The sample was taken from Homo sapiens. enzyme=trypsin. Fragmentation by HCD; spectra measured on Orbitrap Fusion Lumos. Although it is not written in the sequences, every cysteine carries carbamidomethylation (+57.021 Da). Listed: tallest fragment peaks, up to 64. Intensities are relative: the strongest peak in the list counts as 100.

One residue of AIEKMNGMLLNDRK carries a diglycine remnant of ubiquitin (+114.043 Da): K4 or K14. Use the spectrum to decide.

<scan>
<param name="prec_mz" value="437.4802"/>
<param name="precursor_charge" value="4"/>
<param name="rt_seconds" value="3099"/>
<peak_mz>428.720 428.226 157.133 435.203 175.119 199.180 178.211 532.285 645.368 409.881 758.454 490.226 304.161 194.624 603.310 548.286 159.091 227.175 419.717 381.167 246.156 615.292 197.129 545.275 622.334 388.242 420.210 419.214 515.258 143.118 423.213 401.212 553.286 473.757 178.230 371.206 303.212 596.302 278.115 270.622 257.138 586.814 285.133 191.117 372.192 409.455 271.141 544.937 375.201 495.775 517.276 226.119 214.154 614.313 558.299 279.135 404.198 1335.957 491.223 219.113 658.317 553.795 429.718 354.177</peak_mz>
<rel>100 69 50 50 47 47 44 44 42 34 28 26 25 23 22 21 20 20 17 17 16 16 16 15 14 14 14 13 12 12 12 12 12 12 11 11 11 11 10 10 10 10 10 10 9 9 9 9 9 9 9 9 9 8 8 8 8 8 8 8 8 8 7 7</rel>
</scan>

For y8++ at 473.757, y5 at 645.368 and y6 at 758.454, K4 gives a match and placement on K14 gives none. The site is K4, and the peptide is written AIEK(gg)MNGMLLNDRK.

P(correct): 99%
Peak labels: 157.133 -> a2, 303.212 -> y2, 401.212 -> y3-NH3, 429.718 -> b7++, 473.757 -> y8++, 515.258 -> y4-NH3, 532.285 -> y4, 596.302 -> y10++, 645.368 -> y5, 758.454 -> y6